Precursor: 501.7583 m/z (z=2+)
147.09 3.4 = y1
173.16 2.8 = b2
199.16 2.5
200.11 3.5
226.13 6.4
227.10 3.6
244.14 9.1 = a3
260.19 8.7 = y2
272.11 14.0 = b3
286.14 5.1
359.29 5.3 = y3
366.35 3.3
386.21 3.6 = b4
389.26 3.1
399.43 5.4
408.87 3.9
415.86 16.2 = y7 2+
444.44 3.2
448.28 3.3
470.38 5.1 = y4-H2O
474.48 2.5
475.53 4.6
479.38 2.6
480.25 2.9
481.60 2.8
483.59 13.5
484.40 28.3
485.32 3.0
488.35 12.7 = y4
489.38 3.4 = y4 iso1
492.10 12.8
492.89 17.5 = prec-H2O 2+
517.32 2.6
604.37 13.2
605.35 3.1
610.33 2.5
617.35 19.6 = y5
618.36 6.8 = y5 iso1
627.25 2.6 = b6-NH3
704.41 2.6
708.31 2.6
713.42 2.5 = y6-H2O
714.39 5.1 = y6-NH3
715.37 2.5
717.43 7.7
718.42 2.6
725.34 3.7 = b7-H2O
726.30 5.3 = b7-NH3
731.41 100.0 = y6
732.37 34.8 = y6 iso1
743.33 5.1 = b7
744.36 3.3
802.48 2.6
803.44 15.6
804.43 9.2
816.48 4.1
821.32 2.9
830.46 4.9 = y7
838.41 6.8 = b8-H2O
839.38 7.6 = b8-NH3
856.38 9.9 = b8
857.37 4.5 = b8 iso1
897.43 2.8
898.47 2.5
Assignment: DGVNEEVIK
ID confidence: 99%
Molecular formula: C42H71N11O17
Precursor mass error: -0.9 ppm
Bonds covered: 7 of 8
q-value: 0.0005
Measured neutral mass: 1001.502 Da

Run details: Protease for the digest: trypsin. How were the spectra acquired? On LTQ Orbitrap Velos, using CID. Fragments were measured at unit resolution, so match them within 0.5 m/z.